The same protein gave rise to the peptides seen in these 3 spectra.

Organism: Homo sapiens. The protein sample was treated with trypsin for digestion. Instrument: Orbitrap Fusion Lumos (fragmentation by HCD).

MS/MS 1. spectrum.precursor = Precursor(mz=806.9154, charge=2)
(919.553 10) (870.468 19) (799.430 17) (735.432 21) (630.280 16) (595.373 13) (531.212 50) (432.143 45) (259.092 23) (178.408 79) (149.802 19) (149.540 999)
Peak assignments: 595.373 -> y3 +SGK(tmtpro), 799.430 -> y5 +GM(ox), 870.468 -> y6 +A, 432.143 -> b3 +(ac)-MEE, 531.212 -> b4 +V, 630.280 -> b5 +V, 735.432 -> y5-CH4SO, 919.553 -> y7-CH4SO
Potential peptides:
- (ac)-MEEVVIAGM(ox)SGK(tmtpro) (confidence 90%)

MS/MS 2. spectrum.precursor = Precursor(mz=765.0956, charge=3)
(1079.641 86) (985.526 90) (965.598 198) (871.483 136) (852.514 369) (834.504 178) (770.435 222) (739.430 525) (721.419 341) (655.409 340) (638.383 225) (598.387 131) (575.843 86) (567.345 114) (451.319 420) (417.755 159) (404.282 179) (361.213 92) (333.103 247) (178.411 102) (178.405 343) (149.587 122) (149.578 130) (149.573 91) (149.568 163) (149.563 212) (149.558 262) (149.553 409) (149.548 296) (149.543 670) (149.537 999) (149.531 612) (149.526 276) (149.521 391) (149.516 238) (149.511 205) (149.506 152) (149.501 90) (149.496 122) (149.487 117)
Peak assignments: 451.319 -> y1 +K(tmtpro), 598.387 -> y2 +F, 655.409 -> y3 +G, 770.435 -> y4 +D, 871.483 -> y5 +T, 985.526 -> y6 +N, 404.282 -> b1 +(tmtpro)-V, 567.345 -> b2 +Y, 638.383 -> b3 +A, 739.430 -> b4 +T, 852.514 -> b5 +I, 965.598 -> b6 +L, 1079.641 -> b7 +N, 721.419 -> b4-H2O, 834.504 -> b5-H2O
Potential peptides:
- (tmtpro)-VYATILNAGTNTDGFK(tmtpro) (confidence 99%)

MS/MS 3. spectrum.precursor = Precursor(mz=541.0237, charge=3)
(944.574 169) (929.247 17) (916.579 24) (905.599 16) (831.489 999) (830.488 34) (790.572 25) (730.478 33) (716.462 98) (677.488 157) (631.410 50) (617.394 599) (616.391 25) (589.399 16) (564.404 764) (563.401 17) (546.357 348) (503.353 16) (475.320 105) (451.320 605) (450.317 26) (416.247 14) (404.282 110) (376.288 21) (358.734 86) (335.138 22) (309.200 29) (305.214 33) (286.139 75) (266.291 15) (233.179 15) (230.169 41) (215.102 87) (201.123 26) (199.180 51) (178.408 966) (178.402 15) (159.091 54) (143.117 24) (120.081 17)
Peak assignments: 451.320 -> y1 +K(tmtpro), 564.404 -> y2 +I, 677.488 -> y3 +I, 790.572 -> y4 +L, 905.599 -> y5 +D, 404.282 -> b1 +(tmtpro)-V, 475.320 -> b2 +A, 546.357 -> b3 +A, 617.394 -> b4 +A, 716.462 -> b5 +V, 831.489 -> b6 +D, 944.574 -> b7 +L, 376.288 -> a1, 589.399 -> a4, 916.579 -> a7, 215.102 -> VD internal, 286.139 -> AVD internal, 305.214 -> tag ion
Potential peptides:
- (tmtpro)-VAAAVDLIIK(tmtpro) (confidence 99%)

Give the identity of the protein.
Fatty acid synthase (FASN, P49327).